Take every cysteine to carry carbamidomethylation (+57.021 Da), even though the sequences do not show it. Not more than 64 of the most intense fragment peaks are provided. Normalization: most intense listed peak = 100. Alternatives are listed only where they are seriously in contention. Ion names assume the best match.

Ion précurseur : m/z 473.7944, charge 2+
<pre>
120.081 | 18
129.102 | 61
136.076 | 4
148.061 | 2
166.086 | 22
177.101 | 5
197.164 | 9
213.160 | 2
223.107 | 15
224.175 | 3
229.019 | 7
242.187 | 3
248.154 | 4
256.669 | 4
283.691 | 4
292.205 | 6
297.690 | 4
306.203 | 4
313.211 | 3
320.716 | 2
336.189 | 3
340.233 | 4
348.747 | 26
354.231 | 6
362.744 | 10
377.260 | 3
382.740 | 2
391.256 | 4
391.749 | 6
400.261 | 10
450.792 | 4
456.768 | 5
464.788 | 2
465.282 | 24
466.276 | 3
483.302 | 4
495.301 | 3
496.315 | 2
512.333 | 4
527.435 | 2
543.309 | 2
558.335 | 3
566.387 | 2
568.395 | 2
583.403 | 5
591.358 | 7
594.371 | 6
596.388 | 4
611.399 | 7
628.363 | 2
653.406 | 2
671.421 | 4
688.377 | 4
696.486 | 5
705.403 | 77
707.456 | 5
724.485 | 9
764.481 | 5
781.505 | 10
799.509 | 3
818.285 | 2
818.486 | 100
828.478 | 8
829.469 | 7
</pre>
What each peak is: 166.086 is y1, 223.107 is y2, 336.189 is y3, 591.358 is y5, 705.403 is y6, 818.486 is y7, 242.187 is b2, 512.333 is b4, 256.669 is b4 2+, 611.399 is b5, 306.203 is b5 2+, 724.485 is b6, 362.744 is b6 2+, 781.505 is b7, 391.256 is b7 2+, 688.377 is y6-NH3, 224.175 is b2-H2O, 495.301 is b4-NH3, 248.154 is b4-NH3 2+, 594.371 is b5-NH3, 297.690 is b5-NH3 2+, 707.456 is b6-NH3, 354.231 is b6-NH3 2+, 764.481 is b7-NH3, 382.740 is b7-NH3 2+, 583.403 is a5, 696.486 is a6, 464.788 is p-H2O 2+, 465.282 is p-NH3 2+, 213.160 is int(VL), 483.302 is int(LNRV), 120.081 is immonium F
Ranked matches:
1) KLNRVLGF (confidence 99%)
Calculated monoisotopic mass: 945.5760 Da | Precursor mass error: -1.8 ppm | Bond coverage: 7 of 7 | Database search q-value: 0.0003 | Source protein: Sodium/potassium-transporting ATPase subunit beta-1 (ATP1B1, P05026) | Protein positions: 179-186 | Protein's organism: Homo sapiens | Neutral mass: 945.574 Da

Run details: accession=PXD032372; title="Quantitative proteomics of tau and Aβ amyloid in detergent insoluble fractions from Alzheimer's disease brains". Species of origin: Homo sapiens. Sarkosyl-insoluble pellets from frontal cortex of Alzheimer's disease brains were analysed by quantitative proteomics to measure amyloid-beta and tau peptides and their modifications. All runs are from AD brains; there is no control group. The sample: material: frontal cortex; clinical group: Alzheimer's disease. Protease for the digest: Lys-N. Spectra were recorded on Orbitrap Eclipse using HCD fragmentation.